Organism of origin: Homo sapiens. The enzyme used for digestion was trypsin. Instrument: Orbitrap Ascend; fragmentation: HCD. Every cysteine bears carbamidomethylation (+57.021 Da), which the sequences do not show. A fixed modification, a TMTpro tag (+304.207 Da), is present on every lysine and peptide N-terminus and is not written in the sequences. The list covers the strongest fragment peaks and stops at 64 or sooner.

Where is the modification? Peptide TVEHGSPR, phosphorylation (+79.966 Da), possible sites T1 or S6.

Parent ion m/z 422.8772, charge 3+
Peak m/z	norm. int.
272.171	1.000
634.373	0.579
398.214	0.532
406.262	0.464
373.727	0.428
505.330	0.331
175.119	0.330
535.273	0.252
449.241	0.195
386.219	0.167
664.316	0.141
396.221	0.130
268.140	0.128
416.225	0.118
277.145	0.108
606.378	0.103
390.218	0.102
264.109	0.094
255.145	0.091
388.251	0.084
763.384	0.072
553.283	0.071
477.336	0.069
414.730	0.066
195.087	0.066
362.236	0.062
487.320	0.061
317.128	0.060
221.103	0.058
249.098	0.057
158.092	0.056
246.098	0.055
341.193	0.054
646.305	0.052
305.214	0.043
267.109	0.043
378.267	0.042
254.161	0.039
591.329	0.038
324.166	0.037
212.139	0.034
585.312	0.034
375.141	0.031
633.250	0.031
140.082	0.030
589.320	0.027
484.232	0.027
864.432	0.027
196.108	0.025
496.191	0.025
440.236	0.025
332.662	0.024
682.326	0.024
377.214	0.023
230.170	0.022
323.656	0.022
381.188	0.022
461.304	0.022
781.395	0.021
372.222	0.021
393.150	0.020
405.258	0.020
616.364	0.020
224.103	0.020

Localized to S6: TVEHGS[Phospho]PR. There is a fit between b1 at 406.262, b2 at 505.330 and b3 at 634.373 and S6, and none between b1 at 406.262, b2 at 505.330 and b3 at 634.373 and T1.

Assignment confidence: almost certain
Fragment ions: 272.17: y2, 634.37: b3, 398.21: y4-98, 406.26: b1, 505.33: b2, 175.12: y1, 535.27: y5-98, 449.24: b6-98^2, 386.22: b4^2, 664.32: y6-98, 268.14: y5-98^2, 606.38: a3, 390.22: precursor-98^3, 255.15: y2-17, 763.38: y7-98, 477.34: a2, 414.73: b5^2, 195.09: int. HG, 487.32: b2-18, 317.13: y5^2, 249.10: int. EH-18, 158.09: y1-17, 341.19: y3-98, 305.21: intact tag, 267.11: int. EH, 378.27: a1, 254.16: y2-18, 633.25: y5, 496.19: y4, 332.66: y6-98^2, 377.21: b4-18^2, 616.36: b3-18